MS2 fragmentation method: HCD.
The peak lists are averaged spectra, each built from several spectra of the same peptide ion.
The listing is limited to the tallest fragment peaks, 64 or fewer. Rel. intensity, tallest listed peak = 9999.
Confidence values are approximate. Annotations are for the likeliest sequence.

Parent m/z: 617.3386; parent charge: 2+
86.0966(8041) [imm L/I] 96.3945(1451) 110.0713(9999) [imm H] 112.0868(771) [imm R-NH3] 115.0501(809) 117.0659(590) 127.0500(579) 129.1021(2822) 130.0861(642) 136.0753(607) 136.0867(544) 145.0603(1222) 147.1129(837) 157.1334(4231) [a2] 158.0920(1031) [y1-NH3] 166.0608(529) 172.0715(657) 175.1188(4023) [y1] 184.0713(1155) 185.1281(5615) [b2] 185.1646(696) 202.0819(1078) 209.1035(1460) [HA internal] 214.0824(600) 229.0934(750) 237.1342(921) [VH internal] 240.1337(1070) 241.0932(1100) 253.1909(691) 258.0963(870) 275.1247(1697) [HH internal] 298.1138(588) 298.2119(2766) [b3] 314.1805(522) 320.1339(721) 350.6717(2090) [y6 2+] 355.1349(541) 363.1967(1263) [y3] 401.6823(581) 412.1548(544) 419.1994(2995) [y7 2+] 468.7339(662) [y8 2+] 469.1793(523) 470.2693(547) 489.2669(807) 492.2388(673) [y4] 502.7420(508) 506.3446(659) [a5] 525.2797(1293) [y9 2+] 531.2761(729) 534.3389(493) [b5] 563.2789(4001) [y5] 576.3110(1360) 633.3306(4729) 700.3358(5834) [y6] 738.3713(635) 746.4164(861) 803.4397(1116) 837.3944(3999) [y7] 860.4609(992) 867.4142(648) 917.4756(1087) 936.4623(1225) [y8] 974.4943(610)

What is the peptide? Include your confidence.
ALLVHHAETSR
Assignment confidence: 0.99